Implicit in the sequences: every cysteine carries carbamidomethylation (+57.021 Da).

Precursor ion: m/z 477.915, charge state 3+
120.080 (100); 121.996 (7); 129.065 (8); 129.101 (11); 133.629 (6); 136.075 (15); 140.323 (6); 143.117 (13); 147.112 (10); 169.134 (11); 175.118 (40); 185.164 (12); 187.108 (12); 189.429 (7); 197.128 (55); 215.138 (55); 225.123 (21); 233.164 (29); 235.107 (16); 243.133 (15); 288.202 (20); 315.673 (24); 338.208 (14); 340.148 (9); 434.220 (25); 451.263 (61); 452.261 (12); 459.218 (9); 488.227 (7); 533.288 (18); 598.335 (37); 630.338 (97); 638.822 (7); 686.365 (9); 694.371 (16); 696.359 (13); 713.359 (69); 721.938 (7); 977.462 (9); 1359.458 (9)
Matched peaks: y5 (630.34), a2 (215.14), y1 (175.12), y3 (434.22), y5++ (315.67), b2-H2O (225.12), y4 (533.29), b2 (243.13), b3-H2O (338.21), y8 (977.46)
Top hit: EIIVESMPVQMR [99%]
PTMs: none | Molecular formula: C61H106N16O19S2 | Matched intensity: 35% | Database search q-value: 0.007 | Stretches of unproven order: E1-I2, I3-V4, E5-M7, Q10-M11

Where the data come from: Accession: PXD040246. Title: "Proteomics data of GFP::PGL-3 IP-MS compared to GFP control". The origin of the sample is Caenorhabditis elegans. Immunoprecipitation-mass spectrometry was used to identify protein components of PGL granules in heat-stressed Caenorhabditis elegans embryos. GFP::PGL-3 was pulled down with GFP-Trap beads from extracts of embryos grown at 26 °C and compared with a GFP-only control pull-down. Sample details: material: embryos; treatment: heat stress (26 °C); extract: GFP-Trap immunoprecipitation. The sample was digested using trypsin. The mass spectrometer used was Orbitrap Exploris 480, with HCD as the fragmentation method.